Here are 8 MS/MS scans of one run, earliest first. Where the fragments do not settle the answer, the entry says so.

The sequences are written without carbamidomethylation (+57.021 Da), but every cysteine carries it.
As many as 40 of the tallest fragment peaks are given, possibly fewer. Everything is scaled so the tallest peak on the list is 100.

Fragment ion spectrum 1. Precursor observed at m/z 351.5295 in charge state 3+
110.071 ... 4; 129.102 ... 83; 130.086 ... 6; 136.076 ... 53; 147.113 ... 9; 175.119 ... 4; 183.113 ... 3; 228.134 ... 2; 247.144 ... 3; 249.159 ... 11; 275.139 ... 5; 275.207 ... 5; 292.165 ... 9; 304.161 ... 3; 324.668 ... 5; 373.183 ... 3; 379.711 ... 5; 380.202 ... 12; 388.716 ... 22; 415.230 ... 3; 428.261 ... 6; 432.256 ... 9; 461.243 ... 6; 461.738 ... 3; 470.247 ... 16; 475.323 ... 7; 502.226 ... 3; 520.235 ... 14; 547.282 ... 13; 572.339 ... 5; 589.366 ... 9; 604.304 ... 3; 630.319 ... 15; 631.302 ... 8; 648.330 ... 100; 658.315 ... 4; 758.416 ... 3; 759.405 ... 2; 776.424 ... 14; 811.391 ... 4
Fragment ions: {"147.113": "y1", "432.256": "y3", "547.282": "y4", "648.330": "y5", "324.668": "y5++", "776.424": "y6", "388.716": "y6++", "470.247": "y7++", "129.102": "y1-H2O", "130.086": "y1-NH3", "415.230": "y3-NH3", "630.319": "y5-H2O", "631.302": "y5-NH3", "758.416": "y6-H2O", "379.711": "y6-H2O++", "380.202": "y6-NH3++", "461.243": "y7-H2O++", "461.738": "y7-NH3++", "249.159": "a2", "292.165": "int YK", "373.183": "int TDR", "502.226": "int TDRE", "136.076": "immonium Y"}
Putative peptide: IYKTDREK
Match confidence: confident, 99%
Modified residues: none; Precursor error: +0.4 ppm; From protein: Ubiquitin-conjugating enzyme E2 D2 (UBE2D2, P62837); Protein's organism: Homo sapiens

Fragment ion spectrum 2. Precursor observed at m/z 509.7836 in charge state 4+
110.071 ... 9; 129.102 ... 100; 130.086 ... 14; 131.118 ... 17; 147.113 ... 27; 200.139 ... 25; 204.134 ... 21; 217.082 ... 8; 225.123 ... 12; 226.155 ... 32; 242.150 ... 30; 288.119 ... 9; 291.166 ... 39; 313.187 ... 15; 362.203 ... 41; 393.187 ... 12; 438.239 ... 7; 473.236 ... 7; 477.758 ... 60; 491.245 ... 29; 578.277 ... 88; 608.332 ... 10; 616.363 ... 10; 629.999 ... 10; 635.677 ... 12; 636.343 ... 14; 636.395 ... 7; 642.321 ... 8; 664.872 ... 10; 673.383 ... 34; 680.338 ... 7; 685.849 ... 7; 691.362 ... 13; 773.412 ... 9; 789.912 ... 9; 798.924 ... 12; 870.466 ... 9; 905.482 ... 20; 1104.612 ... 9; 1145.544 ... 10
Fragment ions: {"147.113": "y1", "204.134": "y2", "291.166": "y3", "362.203": "y4", "491.245": "y5", "578.277": "y6", "691.362": "y7", "1145.544": "y11", "685.849": "y13++", "242.150": "b2", "313.187": "b3", "616.363": "b11++", "673.383": "b12++", "129.102": "y1-H2O", "130.086": "y1-NH3", "473.236": "y5-H2O", "789.912": "y15-NH3++", "225.123": "b2-NH3", "664.872": "b12-NH3++", "200.139": "int AK", "217.082": "int SE", "226.155": "int KP", "288.119": "int SEA", "680.338": "int PKPN(deam)QN"}
Putative peptide: IQAKPKPKPN(deam)QNLSEASGK
Match confidence: tentative, 60%
Next best: IQAKPKPKPNQ(deam)NLSEASGK (doubtful, 30%); IQAKPKPKPNQN(deam)LSEASGK (doubtful, 10%)
The peaks do not settle the modification site.
From protein: Synaptopodin (SYNPO, Q8N3V7); Protein's organism: Homo sapiens

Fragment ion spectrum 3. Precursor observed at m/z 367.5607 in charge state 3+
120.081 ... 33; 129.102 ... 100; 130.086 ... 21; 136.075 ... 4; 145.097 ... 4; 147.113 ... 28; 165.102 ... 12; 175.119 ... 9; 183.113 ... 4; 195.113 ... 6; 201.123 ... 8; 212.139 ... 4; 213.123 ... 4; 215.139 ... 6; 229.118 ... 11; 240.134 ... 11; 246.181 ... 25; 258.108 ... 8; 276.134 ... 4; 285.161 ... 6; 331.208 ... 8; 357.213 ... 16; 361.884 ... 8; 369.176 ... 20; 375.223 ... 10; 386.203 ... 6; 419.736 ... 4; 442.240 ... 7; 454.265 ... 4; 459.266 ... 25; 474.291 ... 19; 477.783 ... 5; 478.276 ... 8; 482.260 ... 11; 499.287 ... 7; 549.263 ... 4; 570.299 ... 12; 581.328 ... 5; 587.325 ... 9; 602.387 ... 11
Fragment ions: {"147.113": "y1", "246.181": "y2", "375.223": "y3", "474.291": "y4", "602.387": "y5", "386.203": "b3", "499.287": "b4", "477.783": "b8++", "129.102": "y1-H2O", "130.086": "y1-NH3", "357.213": "y3-H2O", "478.276": "y8-NH3++", "240.134": "b2-NH3", "120.081": "b2-H2O++", "369.176": "b3-NH3", "482.260": "b4-NH3", "419.736": "b7-NH3++", "361.884": "parent-NH3+++", "201.123": "int VE-CO", "229.118": "int VE", "258.108": "int QE"}
Putative peptide: KQEIKVEVK
Match confidence: confident, 99%
Modified residues: none; Precursor error: +0.1 ppm; From protein: Band 4.1-like protein 2 (EPB41L2, O43491); Protein's organism: Homo sapiens

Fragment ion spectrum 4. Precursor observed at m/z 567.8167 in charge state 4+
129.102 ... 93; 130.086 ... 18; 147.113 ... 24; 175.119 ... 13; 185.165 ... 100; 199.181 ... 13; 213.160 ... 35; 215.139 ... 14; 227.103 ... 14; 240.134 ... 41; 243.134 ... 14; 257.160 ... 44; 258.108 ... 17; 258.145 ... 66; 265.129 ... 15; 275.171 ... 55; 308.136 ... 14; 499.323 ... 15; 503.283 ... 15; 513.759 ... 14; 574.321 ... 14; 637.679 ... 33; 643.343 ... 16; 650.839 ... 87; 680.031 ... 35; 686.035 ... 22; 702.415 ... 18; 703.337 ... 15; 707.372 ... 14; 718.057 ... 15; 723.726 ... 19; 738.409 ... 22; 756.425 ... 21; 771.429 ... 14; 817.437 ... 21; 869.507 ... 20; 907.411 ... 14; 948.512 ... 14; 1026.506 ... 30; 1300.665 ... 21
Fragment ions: {"147.113": "y1", "275.171": "y2", "503.283": "y4", "574.321": "y5", "702.415": "y6", "817.437": "y7", "1300.665": "y11", "650.839": "y11++", "707.372": "y12++", "771.429": "y13++", "686.035": "y17+++", "723.726": "y18+++", "213.160": "b2", "129.102": "y1-H2O", "130.086": "y1-NH3", "257.160": "y2-H2O", "258.145": "y2-NH3", "185.165": "a2", "215.139": "int LE-CO", "227.103": "int PE", "243.134": "int LE", "258.108": "int EQ", "499.323": "int KEKI"}
Putative peptide: VLEQKEKIPEEKDKALDQK
Match confidence: confident, 99%
Modified residues: none; Precursor error: +0.2 ppm; From protein: Microtubule-associated protein 1A (MAP1A, P78559); Protein's organism: Homo sapiens

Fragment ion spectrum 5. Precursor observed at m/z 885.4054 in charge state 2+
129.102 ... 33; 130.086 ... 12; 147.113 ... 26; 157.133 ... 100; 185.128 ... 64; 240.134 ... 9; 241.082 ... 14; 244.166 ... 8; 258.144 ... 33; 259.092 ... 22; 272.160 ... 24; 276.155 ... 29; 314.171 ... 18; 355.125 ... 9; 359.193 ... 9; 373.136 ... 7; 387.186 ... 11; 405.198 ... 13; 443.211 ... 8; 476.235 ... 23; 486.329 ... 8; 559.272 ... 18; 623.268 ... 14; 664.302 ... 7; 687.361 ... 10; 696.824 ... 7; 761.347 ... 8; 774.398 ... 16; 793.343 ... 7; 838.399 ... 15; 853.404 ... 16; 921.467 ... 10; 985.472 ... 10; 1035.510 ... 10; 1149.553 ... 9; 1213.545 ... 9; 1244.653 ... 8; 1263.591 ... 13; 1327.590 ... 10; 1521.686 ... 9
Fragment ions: {"147.113": "y1", "276.155": "y2", "405.198": "y3", "476.235": "y4", "623.268": "y5", "838.399": "y7", "985.472": "y8", "1213.545": "y10", "1327.590": "y11", "664.302": "y11++", "793.343": "y13++", "185.128": "b2", "314.171": "b3", "443.211": "b4", "129.102": "y1-H2O", "130.086": "y1-NH3", "258.144": "y2-H2O", "387.186": "y3-H2O", "559.272": "y5-CH4SO", "774.398": "y7-CH4SO", "921.467": "y8-CH4SO", "1035.510": "y9-CH4SO", "1149.553": "y10-CH4SO", "1263.591": "y11-CH4SO", "1521.686": "y13-CH4SO", "761.347": "y13-CH4SO++", "157.133": "a2", "853.404": "parent-CH4SO++", "241.082": "int EE-H2O", "259.092": "int EE", "355.125": "int EEN-H2O", "373.136": "int EEN"}
Putative peptide: AIEENNNFSKM(ox)AEEK
Match confidence: leaning, 65%
Next best: ALEENNNFSKM(ox)AEEK (doubtful, 35%)
These differ only by I and L, which have the same mass.

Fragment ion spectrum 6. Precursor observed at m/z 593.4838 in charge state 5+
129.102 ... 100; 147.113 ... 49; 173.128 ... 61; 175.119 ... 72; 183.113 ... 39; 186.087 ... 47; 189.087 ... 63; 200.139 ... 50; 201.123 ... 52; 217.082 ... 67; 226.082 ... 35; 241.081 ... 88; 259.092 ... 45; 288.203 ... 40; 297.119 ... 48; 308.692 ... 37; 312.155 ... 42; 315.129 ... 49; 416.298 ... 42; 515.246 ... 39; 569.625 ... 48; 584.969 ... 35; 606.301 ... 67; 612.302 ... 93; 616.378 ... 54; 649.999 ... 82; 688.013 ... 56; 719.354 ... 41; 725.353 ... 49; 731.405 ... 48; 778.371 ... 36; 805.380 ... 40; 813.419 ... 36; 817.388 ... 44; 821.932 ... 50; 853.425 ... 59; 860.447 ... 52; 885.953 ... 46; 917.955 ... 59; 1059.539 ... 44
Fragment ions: {"175.119": "y1", "288.203": "y2", "416.298": "y3", "616.378": "y5", "308.692": "y5++", "731.405": "y6", "860.447": "y7", "1059.539": "y9", "853.425": "y14++", "917.955": "y15++", "612.302": "y15+++", "649.999": "y16+++", "688.013": "y17+++", "201.123": "b2", "515.246": "b5", "200.139": "y3-NH3++", "885.953": "y15-CH4SO++", "183.113": "b2-H2O", "312.155": "b3-H2O", "173.128": "a2", "186.087": "int GQ", "189.087": "int SE-CO", "217.082": "int SE", "241.081": "int EE-H2O", "259.092": "int EE", "297.119": "int EGQ-H2O", "315.129": "int EGQ"}
Putative peptide: LSEGQEEENLENEM(ox)KKAQEDAEKLR
Match confidence: confident, 99%
Modified residues: oxidation on M14; Precursor error: +0.0 ppm; From protein: Rab GTPase-binding effector protein 1 (RABEP1, Q15276); Protein's organism: Homo sapiens

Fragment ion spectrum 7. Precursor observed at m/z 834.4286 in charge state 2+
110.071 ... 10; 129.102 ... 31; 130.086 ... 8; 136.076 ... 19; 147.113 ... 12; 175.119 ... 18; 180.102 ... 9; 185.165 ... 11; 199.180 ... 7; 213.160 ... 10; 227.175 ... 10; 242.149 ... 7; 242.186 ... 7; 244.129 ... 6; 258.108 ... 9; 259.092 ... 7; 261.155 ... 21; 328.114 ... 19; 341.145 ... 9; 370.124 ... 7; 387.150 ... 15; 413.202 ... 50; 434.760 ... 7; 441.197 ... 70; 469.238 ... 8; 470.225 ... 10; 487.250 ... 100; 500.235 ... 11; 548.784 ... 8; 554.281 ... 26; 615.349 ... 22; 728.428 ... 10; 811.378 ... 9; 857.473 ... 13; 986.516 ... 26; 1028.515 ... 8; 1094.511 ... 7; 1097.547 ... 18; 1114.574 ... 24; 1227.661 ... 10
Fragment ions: {"147.113": "y1", "261.155": "y2", "487.250": "y4", "615.349": "y5", "728.428": "y6", "857.473": "y7", "986.516": "y8", "1114.574": "y9", "1227.661": "y10", "328.114": "b3", "441.197": "b4", "554.281": "b5", "811.378": "b7", "129.102": "y1-H2O", "130.086": "y1-NH3", "244.129": "y2-NH3", "469.238": "y4-H2O", "470.225": "y4-NH3", "1097.547": "y9-NH3", "548.784": "y9-H2O++", "413.202": "a4", "199.180": "int LL-CO", "227.175": "int LL", "242.149": "int LQ", "242.186": "int LK", "258.108": "int QE", "259.092": "int EE", "341.145": "int PEN", "387.150": "int QEE", "500.235": "int LQEE"}
Putative peptide: (pyro)-QTDLLQEELKPENK
Match confidence: confident, 99%
Modified residues: cyclisation to pyroglutamate on the N-terminus; Precursor error: +0.8 ppm; From protein: LHFPL tetraspan subfamily member 4 protein (LHFPL4, Q7Z7J7); Protein's organism: Homo sapiens

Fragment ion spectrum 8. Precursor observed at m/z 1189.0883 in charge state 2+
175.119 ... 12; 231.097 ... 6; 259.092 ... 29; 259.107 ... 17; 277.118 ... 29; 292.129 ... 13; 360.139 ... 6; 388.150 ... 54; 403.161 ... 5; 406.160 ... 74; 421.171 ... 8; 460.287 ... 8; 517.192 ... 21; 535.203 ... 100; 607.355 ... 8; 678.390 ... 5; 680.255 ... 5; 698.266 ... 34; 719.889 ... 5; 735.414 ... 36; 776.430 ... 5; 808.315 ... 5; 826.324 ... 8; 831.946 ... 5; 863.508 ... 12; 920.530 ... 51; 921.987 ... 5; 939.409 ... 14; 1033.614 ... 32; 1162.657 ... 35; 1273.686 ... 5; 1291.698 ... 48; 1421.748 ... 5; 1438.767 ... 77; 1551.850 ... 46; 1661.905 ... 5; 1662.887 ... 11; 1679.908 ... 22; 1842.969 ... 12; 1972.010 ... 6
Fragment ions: {"175.119": "y1", "460.287": "y4", "607.355": "y5", "678.390": "y6", "735.414": "y7", "863.508": "y8", "920.530": "y9", "1033.614": "y10", "1162.657": "y11", "1291.698": "y12", "1438.767": "y13", "719.889": "y13++", "1551.850": "y14", "776.430": "y14++", "1679.908": "y15", "1842.969": "y16", "921.987": "y16++", "1972.010": "y17", "406.160": "b3", "535.203": "b4", "698.266": "b5", "826.324": "b6", "939.409": "b7", "1273.686": "y12-H2O", "1421.748": "y13-NH3", "1661.905": "y15-H2O", "1662.887": "y15-NH3", "831.946": "y15-NH3++", "388.150": "b3-H2O", "517.192": "b4-H2O", "680.255": "b5-H2O", "808.315": "b6-H2O", "231.097": "int EE-CO", "259.092": "int EE", "259.107": "int FE-H2O", "277.118": "int FE", "292.129": "int YQ", "403.161": "int EYQ-H2O", "421.171": "int EYQ"}
Putative peptide: (ac)-FTDEYQLFEELGKGAFSVVR
Match confidence: confident, 99%
Modified residues: acetylation on the N-terminus; Precursor error: -0.7 ppm; From protein: Calcium/calmodulin-dependent protein kinase type II subunit delta (CAMK2D, Q13557); Protein's organism: Homo sapiens

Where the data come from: Origin (species): Homo sapiens. Sample details: clinical group: histologically normal; time: adult; material: frontal cortex; extract: basic reversed-phase peptide fractionation; method: basic reversed-phase fractionation, LTQ Orbitrap Elite; fraction: 09. The digest was prepared with trypsin. Acquired with HCD fragmentation.